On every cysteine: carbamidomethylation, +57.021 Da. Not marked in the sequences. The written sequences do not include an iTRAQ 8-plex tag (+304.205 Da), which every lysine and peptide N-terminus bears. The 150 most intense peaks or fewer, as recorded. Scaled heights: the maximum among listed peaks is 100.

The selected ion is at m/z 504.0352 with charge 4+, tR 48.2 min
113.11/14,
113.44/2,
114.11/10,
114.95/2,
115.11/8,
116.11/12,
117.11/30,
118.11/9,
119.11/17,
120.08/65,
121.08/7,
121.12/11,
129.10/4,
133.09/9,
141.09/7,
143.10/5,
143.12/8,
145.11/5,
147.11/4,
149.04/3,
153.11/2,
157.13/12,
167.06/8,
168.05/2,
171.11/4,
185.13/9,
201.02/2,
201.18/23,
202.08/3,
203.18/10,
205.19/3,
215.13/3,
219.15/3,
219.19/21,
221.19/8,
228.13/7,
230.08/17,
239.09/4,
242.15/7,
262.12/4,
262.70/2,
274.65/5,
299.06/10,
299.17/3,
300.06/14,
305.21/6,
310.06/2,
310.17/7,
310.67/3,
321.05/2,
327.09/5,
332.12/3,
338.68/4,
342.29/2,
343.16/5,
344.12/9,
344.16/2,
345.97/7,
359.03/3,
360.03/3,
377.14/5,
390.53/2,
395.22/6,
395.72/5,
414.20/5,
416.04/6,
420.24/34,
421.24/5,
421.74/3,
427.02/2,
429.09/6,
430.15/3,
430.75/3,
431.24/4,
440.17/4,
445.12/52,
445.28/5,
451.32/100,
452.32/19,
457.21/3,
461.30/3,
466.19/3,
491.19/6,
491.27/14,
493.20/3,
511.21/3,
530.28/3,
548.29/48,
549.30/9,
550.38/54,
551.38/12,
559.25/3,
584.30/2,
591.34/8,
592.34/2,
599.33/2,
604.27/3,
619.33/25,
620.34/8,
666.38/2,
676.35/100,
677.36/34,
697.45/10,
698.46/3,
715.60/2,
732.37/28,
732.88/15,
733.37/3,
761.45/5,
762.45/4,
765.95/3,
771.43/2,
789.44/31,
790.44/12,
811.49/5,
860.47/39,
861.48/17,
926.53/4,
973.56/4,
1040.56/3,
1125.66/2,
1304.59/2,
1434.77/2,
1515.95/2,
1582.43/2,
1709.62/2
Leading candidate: DAGAGIALNDNFVK (0.99)
Modifications: only the fixed ones | Chemical formula: C75[13C]14H145N23[15N]2O27 | Precursor error: -1.7 ppm | Bonds covered: 13 of 13
Annotation:
676.35	b5
451.32	y1
550.38	y2
548.29	b3
860.47	b7
420.24	b1
677.36	b5 13C
789.44	b6
117.11	reporter
619.33	b4
452.32	y1 13C
119.11	reporter
230.08	ND internal
861.48	b7 13C
491.27	b2
113.11	reporter
157.13	IA-CO internal
116.11	reporter
551.38	y2 13C
790.44	b6 13C
121.12	reporter
114.11	reporter
697.45	y3
185.13	IA internal
549.30	b3 13C
118.11	reporter
344.12	NDN internal
115.11	reporter
591.34	a4
620.34	b4 13C
143.12	GI-CO internal
242.15	AGI internal
228.13	LN internal
305.21	tag ion
491.19	NDNF internal
421.24	b1 13C
811.49	y4
343.16	LND internal
761.45	a6
414.20	ALND internal
377.14	DNF internal
973.56	b8
926.53	y5
762.45	a6 13C
262.12	NF internal
171.11	GI internal
202.08	ND-CO internal
530.28	b3-H2O
299.17	ALN internal
1040.56	y6
592.34	a4 13C
771.43	b6-H2O
344.16	LND internal 13C

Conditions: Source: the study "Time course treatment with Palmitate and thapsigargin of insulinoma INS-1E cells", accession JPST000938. The sample was obtained from Rattus rattus. The sample: material: INS-1E insulinoma cells; strain: INS-1E. The protease used was trypsin. Mass spectrometer LTQ Orbitrap Velos, fragmentation HCD.